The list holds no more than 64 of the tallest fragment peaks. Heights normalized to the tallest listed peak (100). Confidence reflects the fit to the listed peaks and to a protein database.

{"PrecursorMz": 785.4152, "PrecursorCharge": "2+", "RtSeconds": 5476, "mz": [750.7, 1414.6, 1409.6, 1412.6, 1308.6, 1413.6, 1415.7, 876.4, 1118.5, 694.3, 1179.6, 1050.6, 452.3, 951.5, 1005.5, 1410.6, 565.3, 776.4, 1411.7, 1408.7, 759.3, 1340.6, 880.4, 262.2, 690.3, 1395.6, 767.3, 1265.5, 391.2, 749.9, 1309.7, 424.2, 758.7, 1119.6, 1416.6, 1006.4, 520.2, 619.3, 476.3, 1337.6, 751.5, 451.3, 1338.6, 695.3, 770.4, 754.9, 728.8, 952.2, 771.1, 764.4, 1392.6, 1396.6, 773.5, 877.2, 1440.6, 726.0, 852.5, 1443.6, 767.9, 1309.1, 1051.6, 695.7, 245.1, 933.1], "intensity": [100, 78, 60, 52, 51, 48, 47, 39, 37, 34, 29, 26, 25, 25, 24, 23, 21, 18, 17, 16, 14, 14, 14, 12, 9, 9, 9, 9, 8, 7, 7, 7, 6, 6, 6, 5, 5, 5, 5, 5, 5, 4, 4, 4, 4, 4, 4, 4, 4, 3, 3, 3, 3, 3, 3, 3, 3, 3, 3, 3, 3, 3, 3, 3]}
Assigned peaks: 245.1 y2-17, 262.2 y2, 391.2 y3, 424.2 a1, 452.3 b1, 520.2 y4, 565.3 b2, 619.3 y5, 690.3 y6, 694.3 b3, 695.3 b3 M+1, 776.4 precursor-18^2, 852.5 a4, 876.4 y7, 877.2 y7 M+1, 880.4 b4, 951.5 b5, 1005.5 y8, 1006.4 y8 M+1, 1050.6 b6, 1051.6 b6 M+1, 1118.5 y9, 1119.6 y9 M+1, 1179.6 b7, 1308.6 b8, 1395.6 b9, 1396.6 b9 M+1
Putative peptide: (tmtpro)-FIEWAVEESR (confidence 0.99)
Mods: a TMTpro tag on the N-terminus; Elemental formula: C66[13C]7H109N15[15N]2O21; Calculated monoisotopic mass: 1568.8159 Da; Mass error: -0.1 ppm; Intensity explained: 42%; Cleavages seen: 9 of 9; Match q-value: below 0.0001; Taxon: Streptomyces formicae; Precursor neutral mass: 1568.816 Da

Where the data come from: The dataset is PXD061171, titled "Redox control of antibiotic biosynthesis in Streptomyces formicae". The sample was taken from Streptomyces formicae. The sample: material: whole-cell biomass; medium: SFM agar; time: 5 days growth. Proteins were proteolysed with trypsin. Fragment spectra were generated by CID and measured on Orbitrap Eclipse. Expect fragment mass errors of up to 0.5 m/z.